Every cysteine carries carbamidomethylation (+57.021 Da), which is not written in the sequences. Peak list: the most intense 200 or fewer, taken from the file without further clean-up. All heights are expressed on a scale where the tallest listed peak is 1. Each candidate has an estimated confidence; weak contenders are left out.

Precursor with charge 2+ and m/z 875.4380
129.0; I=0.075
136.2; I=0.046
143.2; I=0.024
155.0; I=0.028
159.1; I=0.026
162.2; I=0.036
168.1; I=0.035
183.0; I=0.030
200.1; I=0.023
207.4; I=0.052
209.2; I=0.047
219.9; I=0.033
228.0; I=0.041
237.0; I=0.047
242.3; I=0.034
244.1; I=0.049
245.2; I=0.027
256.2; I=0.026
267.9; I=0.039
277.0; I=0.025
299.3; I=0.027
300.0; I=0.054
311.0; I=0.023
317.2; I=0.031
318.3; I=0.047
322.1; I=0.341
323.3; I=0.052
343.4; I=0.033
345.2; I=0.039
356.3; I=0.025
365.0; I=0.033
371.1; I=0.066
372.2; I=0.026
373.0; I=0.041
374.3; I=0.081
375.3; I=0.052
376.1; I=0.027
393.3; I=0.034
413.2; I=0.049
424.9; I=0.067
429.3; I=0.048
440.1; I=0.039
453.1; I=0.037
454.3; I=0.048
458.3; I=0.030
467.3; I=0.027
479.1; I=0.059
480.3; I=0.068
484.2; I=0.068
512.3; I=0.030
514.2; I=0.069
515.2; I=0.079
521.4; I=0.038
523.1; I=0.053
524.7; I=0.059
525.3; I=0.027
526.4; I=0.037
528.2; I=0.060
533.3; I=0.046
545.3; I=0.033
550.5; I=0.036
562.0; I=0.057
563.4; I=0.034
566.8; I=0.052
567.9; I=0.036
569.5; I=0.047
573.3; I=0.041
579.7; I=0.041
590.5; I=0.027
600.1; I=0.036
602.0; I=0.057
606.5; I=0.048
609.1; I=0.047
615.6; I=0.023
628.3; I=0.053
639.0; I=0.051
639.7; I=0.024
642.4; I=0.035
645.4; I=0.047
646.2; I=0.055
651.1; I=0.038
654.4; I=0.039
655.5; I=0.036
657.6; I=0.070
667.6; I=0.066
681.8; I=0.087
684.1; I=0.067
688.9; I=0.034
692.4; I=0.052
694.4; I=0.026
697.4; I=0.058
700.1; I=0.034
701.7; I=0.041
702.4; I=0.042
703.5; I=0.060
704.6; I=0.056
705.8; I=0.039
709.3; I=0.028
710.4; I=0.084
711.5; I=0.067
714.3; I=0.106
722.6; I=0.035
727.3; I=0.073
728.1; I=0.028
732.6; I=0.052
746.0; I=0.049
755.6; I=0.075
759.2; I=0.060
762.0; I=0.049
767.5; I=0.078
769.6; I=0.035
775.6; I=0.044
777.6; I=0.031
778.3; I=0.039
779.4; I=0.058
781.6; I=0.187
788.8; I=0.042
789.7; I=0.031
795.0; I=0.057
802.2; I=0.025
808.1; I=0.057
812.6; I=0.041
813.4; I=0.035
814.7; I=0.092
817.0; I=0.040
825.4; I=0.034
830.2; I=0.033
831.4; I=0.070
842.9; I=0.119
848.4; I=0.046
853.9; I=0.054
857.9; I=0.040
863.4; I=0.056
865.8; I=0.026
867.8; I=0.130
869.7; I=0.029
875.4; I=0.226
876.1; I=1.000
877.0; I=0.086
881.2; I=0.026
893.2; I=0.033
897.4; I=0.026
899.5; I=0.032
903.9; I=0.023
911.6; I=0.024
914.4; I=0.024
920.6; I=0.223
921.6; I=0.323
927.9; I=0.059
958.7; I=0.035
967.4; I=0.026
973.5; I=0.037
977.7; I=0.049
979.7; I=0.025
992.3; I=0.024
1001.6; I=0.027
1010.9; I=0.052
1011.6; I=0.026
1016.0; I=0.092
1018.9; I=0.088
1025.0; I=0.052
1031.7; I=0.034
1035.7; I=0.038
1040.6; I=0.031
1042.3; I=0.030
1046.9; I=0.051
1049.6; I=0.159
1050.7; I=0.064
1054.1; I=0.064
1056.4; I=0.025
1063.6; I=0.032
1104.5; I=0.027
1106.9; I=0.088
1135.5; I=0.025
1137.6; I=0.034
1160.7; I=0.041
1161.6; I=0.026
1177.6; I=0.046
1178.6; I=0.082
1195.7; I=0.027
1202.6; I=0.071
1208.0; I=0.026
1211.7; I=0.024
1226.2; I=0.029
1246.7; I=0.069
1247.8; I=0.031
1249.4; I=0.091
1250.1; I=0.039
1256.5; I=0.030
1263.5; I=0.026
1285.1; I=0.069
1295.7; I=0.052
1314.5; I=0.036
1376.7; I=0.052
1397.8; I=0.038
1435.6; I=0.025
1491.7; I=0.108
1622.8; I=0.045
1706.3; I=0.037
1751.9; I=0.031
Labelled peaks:
* 322.1 = y2
* 550.5 = y4
* 710.4 = y5
* 920.6 = y7
* 1049.6 = y8
* 525.3 = y8(2+)
* 1177.6 = y9
* 573.3 = b5
* 1040.6 = b9
* 242.3 = b2-H2O
* 356.3 = b3-NH3
* 484.2 = b4-H2O
* 1295.7 = b11-H2O
* 345.2 = a3
* 545.3 = a5
* 1050.7 = y8 13C
Sequence: KMLEAQEPLCLDFR (confident, 99%)
Chemical formula: C76H124N20O23S2; Calculated monoisotopic mass: 1748.8590 Da; Precursor mass error: +1.4 ppm; Explained intensity: 12%; Bonds covered: 6 of 13; Residues the ladder does not order: K1-A5, P8-L9, L11-D12, F13-R14

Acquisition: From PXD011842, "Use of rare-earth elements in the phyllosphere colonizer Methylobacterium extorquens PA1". Sample from Methylorubrum extorquens PA1. The sample: strain: PA1; material: bacterial cells. Proteins were subjected to digestion with trypsin. Fragmentation: HCD; instrument: Orbitrap Fusion. Expect fragment mass errors of up to 0.5 m/z.